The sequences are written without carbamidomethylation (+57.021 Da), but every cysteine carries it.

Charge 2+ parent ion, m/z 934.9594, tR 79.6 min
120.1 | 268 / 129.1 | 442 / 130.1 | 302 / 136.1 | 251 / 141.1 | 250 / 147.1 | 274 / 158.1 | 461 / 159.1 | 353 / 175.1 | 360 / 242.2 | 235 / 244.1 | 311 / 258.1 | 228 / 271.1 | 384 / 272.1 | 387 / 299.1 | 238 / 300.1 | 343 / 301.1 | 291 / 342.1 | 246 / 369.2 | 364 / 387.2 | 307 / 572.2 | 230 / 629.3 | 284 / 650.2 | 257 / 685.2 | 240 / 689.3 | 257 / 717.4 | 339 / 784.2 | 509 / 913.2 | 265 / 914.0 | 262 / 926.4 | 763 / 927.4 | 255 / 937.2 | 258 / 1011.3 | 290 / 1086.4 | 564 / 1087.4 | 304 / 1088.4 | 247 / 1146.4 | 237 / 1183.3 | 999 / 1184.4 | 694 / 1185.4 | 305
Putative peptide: IWSVSLPCYLNSAACK
Estimated probability: 0.90
Modified residues: only the fixed ones
Intensity explained: 47%
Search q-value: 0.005
Residues whose order the peaks leave open: I1-W2, V4-L6, Y9-L10, N11-C15
Labelled peaks: 129.1 -> y1-H2O+ | 136.1 -> imm(Y) | 147.1 -> y1+ | 159.1 -> imm(W) | 272.1 -> a2+ | 300.1 -> b2+ | 369.2 -> b3-H2O+ | 387.2 -> b3+ | 650.2 -> y6+ | 926.4 -> y8+ | 927.4 -> y8+ isotope | 1086.4 -> y9+ | 1087.4 -> y9+ isotope | 1183.3 -> y10+ | 1184.4 -> y10+ isotope

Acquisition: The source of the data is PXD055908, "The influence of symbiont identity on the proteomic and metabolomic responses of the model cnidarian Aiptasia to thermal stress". Sample origin: Exaiptasia diaphana. The sample: material: host tissue fraction (symbionts removed). Proteolytic enzyme: trypsin. Fragmentation: HCD; instrument: Orbitrap Fusion Lumos. Fragments were measured at unit resolution, so match them within 0.5 m/z.